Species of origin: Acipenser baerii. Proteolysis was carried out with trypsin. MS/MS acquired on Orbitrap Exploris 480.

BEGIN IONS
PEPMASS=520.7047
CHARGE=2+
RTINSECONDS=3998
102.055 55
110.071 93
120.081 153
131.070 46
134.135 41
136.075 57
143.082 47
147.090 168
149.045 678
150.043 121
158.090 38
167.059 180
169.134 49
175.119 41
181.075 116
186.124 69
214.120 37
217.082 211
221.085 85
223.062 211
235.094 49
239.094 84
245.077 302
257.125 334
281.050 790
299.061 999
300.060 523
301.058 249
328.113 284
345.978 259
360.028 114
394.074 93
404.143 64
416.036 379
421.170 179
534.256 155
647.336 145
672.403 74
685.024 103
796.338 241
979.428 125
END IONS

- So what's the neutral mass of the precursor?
  Neutral mass = 2 × (m/z − 1.00728) = 1039.395 Da.

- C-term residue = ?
  R (arginine).

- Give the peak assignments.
  102.055 Imm-E, 158.090 y1-NH3, 175.119 y1, 217.082 a2, 245.077 b2, 394.074 b3, 404.143 y3-NH3, 421.170 y3, 534.256 y4, 647.336 y5, 796.338 y6

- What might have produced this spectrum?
  DEC(+45.99)LLPC(+45.99)R - 0.99

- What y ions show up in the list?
  y1, y3, y4, y5 and y6.